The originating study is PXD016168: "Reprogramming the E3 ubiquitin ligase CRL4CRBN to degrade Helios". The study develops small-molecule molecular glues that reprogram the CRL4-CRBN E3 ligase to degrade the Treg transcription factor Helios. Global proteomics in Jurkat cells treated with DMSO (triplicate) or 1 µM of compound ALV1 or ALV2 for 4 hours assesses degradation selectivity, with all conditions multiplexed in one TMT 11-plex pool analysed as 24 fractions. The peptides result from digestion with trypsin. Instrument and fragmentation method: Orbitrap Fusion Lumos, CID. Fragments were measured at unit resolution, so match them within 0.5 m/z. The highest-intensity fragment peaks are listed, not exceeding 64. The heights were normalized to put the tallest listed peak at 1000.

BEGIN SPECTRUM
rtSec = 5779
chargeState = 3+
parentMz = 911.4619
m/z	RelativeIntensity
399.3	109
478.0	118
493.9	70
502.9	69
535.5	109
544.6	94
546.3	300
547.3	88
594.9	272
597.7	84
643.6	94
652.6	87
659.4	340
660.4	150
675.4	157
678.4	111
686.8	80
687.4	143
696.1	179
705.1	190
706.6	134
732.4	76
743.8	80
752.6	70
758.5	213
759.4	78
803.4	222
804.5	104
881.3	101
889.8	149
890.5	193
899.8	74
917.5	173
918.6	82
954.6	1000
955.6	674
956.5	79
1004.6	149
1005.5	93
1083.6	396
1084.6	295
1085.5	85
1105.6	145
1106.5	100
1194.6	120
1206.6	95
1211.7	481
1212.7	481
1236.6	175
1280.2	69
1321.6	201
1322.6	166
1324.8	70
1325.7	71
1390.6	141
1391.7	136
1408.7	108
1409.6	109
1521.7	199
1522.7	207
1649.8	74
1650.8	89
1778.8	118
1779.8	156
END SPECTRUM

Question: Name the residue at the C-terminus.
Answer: Arginine, symbol R.

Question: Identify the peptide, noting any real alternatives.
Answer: (tmt)-QTSEGANSTTDSIQEPVVLFHSR
Confidence: near certain, 99%

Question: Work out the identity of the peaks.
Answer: y8 at 954.6 | y8 isotope at 955.6 | y10 at 1211.7 | y9 at 1083.6 | y5 at 659.4 | y4 or b3 at 546.3 | y9 isotope at 1084.6 | b6 at 803.4 | y6 at 758.5 | b13 isotope at 1522.7 | b11 at 1321.6 | b13 at 1521.7 | b12 2+ at 705.1 | b21 2+ at 1236.6 | b7 at 917.5 | b11 isotope at 1322.6 | b4 at 675.4 | b15 isotope at 1779.8 | y5 isotope at 660.4 | b15 2+ at 889.8 | b8 at 1004.6 | b9 at 1105.6 | b12-H2O at 1390.6 | b12-H2O isotope at 1391.7 | y12 2+ at 706.6 | y10-NH3 at 1194.6 | y8 2+ at 478.0 | b15 at 1778.8 | y3 at 399.3 | b12 isotope at 1409.6 | b12 at 1408.7 | b6 isotope at 804.5 | b9 isotope at 1106.5 | b10 at 1206.6 | b8 isotope at 1005.5 | b14 isotope at 1650.8 | b7 isotope at 918.6 | y19 3+ at 686.8 | y6 isotope at 759.4 | b5 at 732.4 | b14 at 1649.8 | y11 isotope at 1325.7 | y11 at 1324.8 | b13-H2O 2+ at 752.6 | b8 2+ at 502.9

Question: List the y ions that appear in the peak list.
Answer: y3, y5, y6, y8, y9, y10, y11, y12 and y19.